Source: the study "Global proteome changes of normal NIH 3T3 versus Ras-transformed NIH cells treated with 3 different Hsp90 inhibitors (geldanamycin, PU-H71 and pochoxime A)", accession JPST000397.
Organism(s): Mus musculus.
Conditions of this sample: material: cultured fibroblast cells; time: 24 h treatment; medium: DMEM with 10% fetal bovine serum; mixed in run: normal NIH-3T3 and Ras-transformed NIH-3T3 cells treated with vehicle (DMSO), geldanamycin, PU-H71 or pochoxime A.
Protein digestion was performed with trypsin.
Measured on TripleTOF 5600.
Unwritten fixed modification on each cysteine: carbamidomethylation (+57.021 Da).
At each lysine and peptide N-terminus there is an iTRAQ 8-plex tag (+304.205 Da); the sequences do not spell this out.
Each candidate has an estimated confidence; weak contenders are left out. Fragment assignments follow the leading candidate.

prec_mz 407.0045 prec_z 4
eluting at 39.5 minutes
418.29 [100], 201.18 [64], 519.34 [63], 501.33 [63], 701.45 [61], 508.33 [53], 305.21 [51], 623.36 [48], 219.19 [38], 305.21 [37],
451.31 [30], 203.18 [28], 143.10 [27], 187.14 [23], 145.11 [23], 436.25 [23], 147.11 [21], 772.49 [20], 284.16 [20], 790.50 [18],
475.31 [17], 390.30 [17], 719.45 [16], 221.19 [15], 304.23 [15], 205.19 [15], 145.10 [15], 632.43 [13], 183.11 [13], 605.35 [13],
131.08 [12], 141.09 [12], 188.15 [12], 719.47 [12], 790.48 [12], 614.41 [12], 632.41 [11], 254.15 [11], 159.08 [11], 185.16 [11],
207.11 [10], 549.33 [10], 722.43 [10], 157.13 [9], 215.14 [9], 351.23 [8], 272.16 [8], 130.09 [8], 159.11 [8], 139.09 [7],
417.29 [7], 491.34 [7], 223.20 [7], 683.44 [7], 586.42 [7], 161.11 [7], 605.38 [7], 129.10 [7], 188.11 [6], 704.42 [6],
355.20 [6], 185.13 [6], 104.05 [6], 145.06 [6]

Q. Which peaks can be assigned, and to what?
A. y1+ +K at 451.31; y2+ +G at 508.33; y3+ +D at 623.36; y4+ +V at 722.43; b1+ +L at 418.29; b2+ +T at 519.34; b3+ +L at 632.43; b4+ +S at 719.47; b5+ +A at 790.50; y3-H2O+ at 605.35; y4-H2O+ at 704.42; b2-H2O+ at 501.33; b3-H2O+ at 614.41; b4-H2O+ at 701.45; b5-H2O+ at 772.49; a1+ at 390.30; a2+ at 491.34; int. SA-CO at 131.08; int. AL-CO at 157.13; int. SA at 159.08; int. AL at 185.13; int. TL-CO at 187.14; int. TL at 215.14; int. LSA at 272.16; whole tag at 305.21

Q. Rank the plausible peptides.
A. LTLSALVDGK - 0.99

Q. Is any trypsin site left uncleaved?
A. Zero.

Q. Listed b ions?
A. b1, b2, b3, b4 and b5.

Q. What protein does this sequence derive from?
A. Non-selective voltage-gated ion channel VDAC2 (Vdac2, Q60930), residues 269 to 278.